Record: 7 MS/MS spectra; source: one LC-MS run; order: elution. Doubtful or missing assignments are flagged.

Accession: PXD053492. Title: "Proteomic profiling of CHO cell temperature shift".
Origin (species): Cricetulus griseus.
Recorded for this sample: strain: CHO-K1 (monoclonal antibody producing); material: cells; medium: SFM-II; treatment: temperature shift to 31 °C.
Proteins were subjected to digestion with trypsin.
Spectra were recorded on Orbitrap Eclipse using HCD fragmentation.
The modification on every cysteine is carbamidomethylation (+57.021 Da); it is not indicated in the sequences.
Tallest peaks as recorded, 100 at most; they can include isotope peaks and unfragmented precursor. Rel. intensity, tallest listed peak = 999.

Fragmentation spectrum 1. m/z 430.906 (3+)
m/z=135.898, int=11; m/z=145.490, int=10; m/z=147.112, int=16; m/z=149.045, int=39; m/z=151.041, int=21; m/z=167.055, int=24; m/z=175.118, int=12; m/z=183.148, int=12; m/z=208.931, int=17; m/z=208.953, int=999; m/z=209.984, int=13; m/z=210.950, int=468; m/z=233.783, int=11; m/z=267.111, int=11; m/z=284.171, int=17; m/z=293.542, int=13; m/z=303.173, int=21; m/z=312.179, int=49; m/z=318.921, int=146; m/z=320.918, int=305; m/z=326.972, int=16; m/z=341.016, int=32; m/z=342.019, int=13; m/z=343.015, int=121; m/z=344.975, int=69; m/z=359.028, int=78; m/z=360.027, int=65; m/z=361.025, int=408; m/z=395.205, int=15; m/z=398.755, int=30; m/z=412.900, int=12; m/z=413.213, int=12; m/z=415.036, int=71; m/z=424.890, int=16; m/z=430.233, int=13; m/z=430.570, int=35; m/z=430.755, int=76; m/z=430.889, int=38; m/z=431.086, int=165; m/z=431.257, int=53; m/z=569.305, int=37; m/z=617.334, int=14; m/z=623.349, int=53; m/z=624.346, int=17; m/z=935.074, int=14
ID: NTKPGAVPIEHK, probability 90%
Peak identities: {"147.112": "y1", "284.171": "y2", "303.173": "y5-H2O++", "312.179": "y5++", "395.205": "y3-H2O", "413.213": "y3", "569.305": "b6", "623.349": "y5"}

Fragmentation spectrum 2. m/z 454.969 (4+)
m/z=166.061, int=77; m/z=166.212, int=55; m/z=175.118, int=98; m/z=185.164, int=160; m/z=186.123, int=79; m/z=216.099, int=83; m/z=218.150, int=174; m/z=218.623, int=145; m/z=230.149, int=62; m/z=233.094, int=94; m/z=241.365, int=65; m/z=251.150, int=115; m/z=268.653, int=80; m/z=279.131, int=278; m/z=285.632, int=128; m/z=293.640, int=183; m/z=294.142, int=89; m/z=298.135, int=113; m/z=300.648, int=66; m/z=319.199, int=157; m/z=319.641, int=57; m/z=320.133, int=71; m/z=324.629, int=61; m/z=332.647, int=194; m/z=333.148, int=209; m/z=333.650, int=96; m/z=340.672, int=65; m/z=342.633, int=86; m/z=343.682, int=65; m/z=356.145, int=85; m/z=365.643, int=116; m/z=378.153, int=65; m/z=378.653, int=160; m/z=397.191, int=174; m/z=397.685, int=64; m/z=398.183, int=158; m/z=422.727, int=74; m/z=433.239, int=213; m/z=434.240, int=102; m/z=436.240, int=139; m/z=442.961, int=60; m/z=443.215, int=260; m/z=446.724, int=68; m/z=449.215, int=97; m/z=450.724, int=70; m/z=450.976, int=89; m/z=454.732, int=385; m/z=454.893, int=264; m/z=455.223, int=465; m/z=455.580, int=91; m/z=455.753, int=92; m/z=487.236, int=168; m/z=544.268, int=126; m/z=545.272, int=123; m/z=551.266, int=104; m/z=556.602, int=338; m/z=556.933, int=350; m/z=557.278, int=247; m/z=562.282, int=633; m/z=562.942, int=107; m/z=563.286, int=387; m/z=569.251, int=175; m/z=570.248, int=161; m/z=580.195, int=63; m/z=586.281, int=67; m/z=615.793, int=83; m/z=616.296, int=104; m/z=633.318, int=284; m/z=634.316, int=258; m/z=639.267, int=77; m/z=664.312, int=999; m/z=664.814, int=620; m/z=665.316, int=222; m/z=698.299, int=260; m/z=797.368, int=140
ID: METKPEQASEEPERR, probability 90%
Peak identities: {"175.118": "y1", "233.094": "a2", "285.632": "b5-NH3++", "343.682": "y5++", "356.145": "internal-EEP", "443.215": "y11+++", "449.215": "b8-H2O++", "487.236": "y8++", "551.266": "y9++", "615.793": "y10++", "616.296": "y10++ isotope", "664.312": "y11++", "664.814": "y11++ isotope", "665.316": "y11++ 2nd isotope"}
Likely co-fragmented peptide: IHM(ox)GNCAENTAK (3+, m/z 454.53): y2 218.150, b2 251.150, y3 319.199, b3 398.183, y4 433.239, y5 562.282, b5 569.251, y6 633.318

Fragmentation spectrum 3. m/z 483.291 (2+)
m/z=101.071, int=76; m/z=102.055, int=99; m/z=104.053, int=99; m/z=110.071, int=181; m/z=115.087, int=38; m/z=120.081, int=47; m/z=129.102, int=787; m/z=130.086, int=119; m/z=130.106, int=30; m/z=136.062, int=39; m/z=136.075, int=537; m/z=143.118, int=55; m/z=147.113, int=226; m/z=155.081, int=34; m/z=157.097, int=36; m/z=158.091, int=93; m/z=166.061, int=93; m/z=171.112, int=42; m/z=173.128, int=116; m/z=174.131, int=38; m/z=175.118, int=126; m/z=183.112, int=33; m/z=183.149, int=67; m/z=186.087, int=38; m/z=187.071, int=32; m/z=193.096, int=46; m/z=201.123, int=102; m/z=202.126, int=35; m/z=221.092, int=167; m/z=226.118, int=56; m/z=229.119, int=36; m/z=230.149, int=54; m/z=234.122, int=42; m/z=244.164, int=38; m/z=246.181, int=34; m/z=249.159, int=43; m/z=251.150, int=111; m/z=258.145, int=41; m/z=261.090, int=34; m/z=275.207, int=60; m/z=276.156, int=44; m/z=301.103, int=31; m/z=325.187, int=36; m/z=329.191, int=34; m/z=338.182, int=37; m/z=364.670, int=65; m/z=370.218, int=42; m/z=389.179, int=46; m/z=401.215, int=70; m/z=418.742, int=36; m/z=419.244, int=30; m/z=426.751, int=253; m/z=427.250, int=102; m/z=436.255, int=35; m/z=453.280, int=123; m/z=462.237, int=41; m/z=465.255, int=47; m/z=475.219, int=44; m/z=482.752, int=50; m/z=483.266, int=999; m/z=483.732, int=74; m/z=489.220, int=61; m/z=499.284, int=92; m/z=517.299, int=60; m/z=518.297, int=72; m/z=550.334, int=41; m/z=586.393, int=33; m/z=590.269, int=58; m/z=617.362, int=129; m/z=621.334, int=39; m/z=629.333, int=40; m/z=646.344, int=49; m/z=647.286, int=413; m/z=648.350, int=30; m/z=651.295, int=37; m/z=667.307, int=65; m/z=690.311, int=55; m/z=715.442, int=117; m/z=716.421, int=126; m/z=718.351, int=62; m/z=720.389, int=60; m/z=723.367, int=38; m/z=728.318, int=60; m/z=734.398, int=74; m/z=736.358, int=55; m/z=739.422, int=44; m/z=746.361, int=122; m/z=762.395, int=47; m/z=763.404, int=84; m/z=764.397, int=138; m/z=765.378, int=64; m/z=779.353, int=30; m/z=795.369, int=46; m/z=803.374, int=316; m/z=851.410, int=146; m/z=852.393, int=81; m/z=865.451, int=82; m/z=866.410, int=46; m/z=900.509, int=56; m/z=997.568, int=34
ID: IHEIQVVK, probability 90%
Peak identities: {"101.071": "immonium Q", "102.055": "immonium E", "110.071": "immonium H", "129.102": "y1-H2O", "130.086": "y1-NH3", "130.106": "y1-H2O isotope", "147.113": "y1", "246.181": "y2", "251.150": "b2", "426.751": "y7++", "427.250": "y7++ isotope", "586.393": "y5", "621.334": "b5"}
Likely co-fragmented peptide: KNPLPPSVGVADKK (3+, m/z 483.95): y2 275.207, b4 453.280, b5 550.334, y6 617.362, y9 900.509, y10 997.568

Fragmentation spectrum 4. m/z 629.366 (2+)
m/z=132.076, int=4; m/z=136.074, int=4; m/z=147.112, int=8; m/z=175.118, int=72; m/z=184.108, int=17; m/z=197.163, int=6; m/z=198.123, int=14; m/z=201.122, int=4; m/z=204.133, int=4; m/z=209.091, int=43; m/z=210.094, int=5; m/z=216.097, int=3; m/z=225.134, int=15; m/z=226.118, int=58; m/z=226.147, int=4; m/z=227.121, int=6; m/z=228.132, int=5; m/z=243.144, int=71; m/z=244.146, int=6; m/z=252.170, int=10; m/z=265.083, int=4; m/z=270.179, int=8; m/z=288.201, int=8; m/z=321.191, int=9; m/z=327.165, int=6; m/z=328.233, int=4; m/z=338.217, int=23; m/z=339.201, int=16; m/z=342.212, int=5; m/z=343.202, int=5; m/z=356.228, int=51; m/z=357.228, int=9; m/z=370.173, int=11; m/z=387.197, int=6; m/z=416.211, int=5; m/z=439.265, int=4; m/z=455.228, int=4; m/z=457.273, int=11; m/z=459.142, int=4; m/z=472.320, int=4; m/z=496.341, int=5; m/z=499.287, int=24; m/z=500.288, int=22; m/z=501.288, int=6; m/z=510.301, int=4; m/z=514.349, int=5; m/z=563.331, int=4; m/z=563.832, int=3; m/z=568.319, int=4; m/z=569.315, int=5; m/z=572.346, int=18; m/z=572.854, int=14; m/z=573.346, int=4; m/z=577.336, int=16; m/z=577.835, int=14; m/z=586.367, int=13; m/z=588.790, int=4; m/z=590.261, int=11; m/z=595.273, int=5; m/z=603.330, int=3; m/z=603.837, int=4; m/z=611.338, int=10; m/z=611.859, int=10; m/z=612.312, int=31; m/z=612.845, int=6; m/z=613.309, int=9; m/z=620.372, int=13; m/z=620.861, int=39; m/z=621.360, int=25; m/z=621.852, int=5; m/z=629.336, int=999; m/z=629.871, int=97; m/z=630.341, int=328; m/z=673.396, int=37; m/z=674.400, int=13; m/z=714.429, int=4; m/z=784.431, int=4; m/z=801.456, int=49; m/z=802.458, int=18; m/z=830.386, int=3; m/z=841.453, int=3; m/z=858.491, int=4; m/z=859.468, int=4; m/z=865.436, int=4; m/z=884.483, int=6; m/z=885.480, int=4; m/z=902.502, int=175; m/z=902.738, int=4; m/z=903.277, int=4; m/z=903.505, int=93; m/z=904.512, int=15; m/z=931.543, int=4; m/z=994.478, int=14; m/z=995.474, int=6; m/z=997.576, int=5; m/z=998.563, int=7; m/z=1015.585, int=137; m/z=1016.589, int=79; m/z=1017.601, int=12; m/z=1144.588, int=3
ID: NKLTQSNAILR, probability 50%; or NKITQSNAILR, probability 50%
These differ only by I and L, which have the same mass.
Peak identities (top candidate): {"175.118": "y1", "216.097": "internal-QS", "225.134": "b2-H2O", "226.118": "b2-NH3", "227.121": "b2-NH3 isotope", "243.144": "b2", "244.146": "b2 isotope", "288.201": "y2", "328.233": "a3", "338.217": "b3-H2O", "339.201": "b3-NH3", "356.228": "b3", "439.265": "b4-H2O", "457.273": "b4", "472.320": "y4", "499.287": "y9-H2O++", "563.331": "y10-H2O++", "563.832": "y10-H2O++ isotope", "572.346": "y10++", "586.367": "y5", "673.396": "y6", "674.400": "y6 isotope", "784.431": "y7-NH3", "801.456": "y7", "802.458": "y7 isotope", "884.483": "y8-H2O", "885.480": "y8-H2O isotope", "902.502": "y8", "903.505": "y8 isotope", "904.512": "y8 2nd isotope", "997.576": "y9-H2O", "998.563": "y9-NH3", "1015.585": "y9", "1016.589": "y9 isotope", "1017.601": "y9 2nd isotope"}

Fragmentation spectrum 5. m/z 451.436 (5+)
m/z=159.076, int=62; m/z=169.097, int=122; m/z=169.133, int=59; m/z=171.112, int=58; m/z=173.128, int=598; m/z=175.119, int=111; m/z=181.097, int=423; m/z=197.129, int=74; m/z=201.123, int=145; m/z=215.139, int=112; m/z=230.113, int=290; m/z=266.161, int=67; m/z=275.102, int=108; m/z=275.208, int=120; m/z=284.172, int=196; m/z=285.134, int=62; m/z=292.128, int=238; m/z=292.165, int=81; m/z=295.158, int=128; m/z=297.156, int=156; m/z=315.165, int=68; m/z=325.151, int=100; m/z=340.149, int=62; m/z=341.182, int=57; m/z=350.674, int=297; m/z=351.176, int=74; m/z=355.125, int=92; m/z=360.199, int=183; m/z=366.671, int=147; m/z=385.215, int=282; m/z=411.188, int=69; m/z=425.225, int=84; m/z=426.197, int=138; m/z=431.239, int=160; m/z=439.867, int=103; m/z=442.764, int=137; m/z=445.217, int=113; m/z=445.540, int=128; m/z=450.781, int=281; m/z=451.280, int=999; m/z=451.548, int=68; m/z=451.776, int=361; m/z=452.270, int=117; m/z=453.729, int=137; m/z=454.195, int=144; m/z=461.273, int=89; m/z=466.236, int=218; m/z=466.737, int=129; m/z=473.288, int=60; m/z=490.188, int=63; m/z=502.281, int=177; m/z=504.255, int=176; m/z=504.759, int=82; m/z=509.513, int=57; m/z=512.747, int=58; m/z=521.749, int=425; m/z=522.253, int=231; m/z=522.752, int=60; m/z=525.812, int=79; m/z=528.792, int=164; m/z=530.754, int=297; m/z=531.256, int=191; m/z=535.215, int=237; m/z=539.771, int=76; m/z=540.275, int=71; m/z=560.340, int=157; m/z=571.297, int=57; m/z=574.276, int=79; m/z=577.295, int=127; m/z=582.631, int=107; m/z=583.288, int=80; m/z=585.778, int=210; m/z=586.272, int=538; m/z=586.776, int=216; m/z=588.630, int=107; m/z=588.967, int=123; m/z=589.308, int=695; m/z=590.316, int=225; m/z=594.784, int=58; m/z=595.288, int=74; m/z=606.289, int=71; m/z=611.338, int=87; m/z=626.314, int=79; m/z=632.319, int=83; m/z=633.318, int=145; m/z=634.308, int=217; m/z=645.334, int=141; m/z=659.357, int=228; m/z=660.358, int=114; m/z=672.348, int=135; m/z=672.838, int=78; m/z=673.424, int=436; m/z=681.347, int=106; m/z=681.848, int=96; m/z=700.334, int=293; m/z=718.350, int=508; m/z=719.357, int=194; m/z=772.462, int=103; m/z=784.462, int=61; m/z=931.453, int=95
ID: SLTGIEYKPVSATGSEDKDKK, probability 90%
Peak identities: {"173.128": "a2", "201.123": "b2", "275.208": "y2", "341.182": "b4-H2O", "425.225": "y7++", "445.217": "y8-NH3++", "453.729": "y8++", "504.255": "y9++", "504.759": "y9++ isotope", "539.771": "y10++", "540.275": "y10++ isotope", "574.276": "y11-H2O++", "583.288": "y11++", "672.348": "y13-H2O++", "672.838": "y13-NH3++", "681.347": "y13++", "681.848": "y13++ isotope"}
Likely co-fragmented peptide: YQEGGVESAFHK (3+, m/z 451.21): y2 284.172, b2 292.128, y3 431.239, b5 535.215, y5 589.308, y6 718.350

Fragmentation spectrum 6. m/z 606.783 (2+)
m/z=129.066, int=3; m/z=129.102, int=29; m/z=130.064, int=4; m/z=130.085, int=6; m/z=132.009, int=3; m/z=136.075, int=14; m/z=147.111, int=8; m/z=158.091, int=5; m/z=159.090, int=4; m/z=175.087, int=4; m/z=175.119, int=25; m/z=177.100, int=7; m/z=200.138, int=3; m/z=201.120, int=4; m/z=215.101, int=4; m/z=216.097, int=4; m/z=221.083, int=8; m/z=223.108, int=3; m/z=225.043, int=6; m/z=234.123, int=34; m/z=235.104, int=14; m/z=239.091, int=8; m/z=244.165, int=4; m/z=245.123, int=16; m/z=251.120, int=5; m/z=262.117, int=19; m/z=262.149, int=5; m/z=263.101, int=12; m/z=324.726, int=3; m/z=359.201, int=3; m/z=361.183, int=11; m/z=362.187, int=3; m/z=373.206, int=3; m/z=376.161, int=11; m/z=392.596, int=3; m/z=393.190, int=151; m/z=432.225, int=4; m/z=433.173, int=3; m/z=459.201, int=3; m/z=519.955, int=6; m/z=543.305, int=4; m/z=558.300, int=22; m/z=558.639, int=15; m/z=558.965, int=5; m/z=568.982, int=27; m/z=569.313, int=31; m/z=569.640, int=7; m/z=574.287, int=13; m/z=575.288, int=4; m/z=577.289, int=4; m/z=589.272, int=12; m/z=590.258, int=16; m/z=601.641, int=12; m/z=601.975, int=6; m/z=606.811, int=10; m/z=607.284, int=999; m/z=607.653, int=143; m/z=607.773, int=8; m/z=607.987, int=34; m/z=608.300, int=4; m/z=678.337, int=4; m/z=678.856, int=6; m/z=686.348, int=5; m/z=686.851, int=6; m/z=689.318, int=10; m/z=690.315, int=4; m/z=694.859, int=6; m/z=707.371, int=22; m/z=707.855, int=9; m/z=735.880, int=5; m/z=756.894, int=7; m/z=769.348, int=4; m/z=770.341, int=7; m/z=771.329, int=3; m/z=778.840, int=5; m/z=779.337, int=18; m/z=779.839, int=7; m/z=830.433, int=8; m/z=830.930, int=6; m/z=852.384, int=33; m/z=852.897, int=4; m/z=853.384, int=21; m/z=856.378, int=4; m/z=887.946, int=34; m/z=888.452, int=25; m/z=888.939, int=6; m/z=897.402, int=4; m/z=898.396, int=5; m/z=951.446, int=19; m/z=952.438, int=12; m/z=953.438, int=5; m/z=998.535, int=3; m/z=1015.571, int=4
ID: NFVYDQSPSR, probability 99%
Peak identities: {"136.075": "immonium Y", "158.091": "y1-NH3", "175.119": "y1", "234.123": "a2", "245.123": "y2-NH3", "262.117": "b2", "262.149": "y2", "359.201": "y3", "361.183": "b3", "362.187": "b3 isotope", "574.287": "y5", "575.288": "y5 isotope", "689.318": "y6", "852.384": "y7", "853.384": "y7 isotope", "951.446": "y8"}

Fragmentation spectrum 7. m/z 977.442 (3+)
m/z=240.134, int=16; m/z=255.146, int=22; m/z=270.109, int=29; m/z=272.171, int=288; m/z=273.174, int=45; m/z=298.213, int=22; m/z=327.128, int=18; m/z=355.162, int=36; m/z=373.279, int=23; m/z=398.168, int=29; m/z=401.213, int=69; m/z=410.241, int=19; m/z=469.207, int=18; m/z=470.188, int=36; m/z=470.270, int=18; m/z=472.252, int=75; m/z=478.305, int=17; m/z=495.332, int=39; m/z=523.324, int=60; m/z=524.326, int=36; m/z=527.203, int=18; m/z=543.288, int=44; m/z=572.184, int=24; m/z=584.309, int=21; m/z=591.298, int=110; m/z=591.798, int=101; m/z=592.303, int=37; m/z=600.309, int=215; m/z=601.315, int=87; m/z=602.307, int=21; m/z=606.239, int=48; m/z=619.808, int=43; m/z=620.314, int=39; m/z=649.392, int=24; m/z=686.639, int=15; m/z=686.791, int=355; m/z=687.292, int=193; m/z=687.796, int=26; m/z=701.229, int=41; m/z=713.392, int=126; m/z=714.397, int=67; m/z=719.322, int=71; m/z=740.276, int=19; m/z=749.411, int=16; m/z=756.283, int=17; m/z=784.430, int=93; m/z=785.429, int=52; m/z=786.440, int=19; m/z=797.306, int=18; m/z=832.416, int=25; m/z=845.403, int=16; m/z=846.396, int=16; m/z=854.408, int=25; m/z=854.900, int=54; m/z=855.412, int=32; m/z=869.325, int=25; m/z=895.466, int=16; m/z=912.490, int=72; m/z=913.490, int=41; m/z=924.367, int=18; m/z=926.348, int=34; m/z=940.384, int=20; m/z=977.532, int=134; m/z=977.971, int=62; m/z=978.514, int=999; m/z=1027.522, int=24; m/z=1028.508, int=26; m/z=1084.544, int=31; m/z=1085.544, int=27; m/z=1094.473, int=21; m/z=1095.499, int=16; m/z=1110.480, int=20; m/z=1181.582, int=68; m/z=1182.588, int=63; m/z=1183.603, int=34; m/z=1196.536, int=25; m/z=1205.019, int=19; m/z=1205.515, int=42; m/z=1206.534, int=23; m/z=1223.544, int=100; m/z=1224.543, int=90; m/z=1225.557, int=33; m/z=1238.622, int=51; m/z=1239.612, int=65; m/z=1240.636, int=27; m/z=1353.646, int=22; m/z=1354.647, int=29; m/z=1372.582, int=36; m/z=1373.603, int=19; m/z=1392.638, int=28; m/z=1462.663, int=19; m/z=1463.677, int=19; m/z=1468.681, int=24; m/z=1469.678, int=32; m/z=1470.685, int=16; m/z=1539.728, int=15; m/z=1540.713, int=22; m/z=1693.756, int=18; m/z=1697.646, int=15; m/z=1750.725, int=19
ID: ALLGPAPEDDDEPAADDGPGDQALGAAEPR, probability 99%
Peak identities: {"240.134": "internal-PAA", "255.146": "y2-NH3", "270.109": "internal-DGP", "272.171": "y2", "273.174": "y2 isotope", "298.213": "b3", "327.128": "internal-DGPG", "355.162": "internal-PAAD", "398.168": "internal-PGDQ", "401.213": "y3", "469.207": "internal-PGDQA", "470.188": "internal-PAADD", "472.252": "y4", "495.332": "a6", "523.324": "b6", "524.326": "b6 isotope", "543.288": "y5", "572.184": "internal-PEDDD", "591.298": "y12++", "591.798": "y12++ isotope", "592.303": "y12++ 2nd isotope", "600.309": "y6", "601.315": "y6 isotope", "619.808": "y13++", "620.314": "y13++ isotope", "701.229": "internal-PEDDDE", "713.392": "y7", "714.397": "y7 isotope", "749.411": "b8", "784.430": "y8", "785.429": "y8 isotope", "845.403": "y18-H2O++", "854.408": "y18++", "895.466": "y9-NH3", "912.490": "y9", "913.490": "y9 isotope", "1027.522": "y10", "1084.544": "y11", "1085.544": "y11 isotope", "1181.582": "y12", "1182.588": "y12 isotope", "1205.515": "b12-H2O", "1223.544": "b12", "1224.543": "b12 isotope", "1238.622": "y13", "1353.646": "y14", "1354.647": "y14 isotope", "1373.603": "y28++", "1462.663": "b15", "1463.677": "b15 isotope", "1468.681": "y15", "1469.678": "y15 isotope", "1470.685": "y15 2nd isotope", "1539.728": "y16"}